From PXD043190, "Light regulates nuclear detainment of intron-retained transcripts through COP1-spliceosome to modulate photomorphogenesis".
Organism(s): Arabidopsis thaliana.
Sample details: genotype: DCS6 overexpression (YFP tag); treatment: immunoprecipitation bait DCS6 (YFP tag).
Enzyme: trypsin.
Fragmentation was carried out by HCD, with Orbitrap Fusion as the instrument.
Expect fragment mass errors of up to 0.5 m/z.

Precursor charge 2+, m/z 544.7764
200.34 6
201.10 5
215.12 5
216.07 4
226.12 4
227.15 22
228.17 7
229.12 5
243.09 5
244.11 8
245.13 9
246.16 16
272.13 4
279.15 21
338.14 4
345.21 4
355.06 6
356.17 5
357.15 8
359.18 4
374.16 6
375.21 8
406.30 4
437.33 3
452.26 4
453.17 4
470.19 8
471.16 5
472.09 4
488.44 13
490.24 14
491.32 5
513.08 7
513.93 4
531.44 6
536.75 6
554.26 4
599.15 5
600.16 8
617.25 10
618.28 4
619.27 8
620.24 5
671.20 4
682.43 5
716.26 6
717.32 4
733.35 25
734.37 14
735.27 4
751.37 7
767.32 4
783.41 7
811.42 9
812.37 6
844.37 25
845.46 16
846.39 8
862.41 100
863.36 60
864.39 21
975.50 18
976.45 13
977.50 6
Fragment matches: y2+ = 246.16 | y3+ = 375.21 | y4+ = 490.24 | y5+ = 619.27 | y6+ = 733.35 | y7+ = 862.41 | y8+ = 975.50 | y8++ = 488.44 | b2+ = 227.15 | b3+ = 356.17 | b4+ = 470.19 | y3-H2O+ = 357.15 | y6-NH3+ = 716.26 | y7-H2O+ = 844.37 | b3-H2O+ = 338.14 | b4-H2O+ = 452.26 | b4-NH3+ = 453.17 | y4+ isotope = 491.32 | y6+ isotope = 734.37 | y7-H2O+ isotope = 845.46 | y7+ isotope = 863.36 | y8+ isotope = 976.45
Call: LIENEDEVK
How sure: very high
Alternatives: none close
Modified residues: none
Monoisotopic mass: 1087.5397 Da
Precursor error: -1.4 ppm
Bonds covered: 7 of 8
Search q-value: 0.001
Neutral mass: 1087.538 Da
Order not shown by the fragments: V8-K9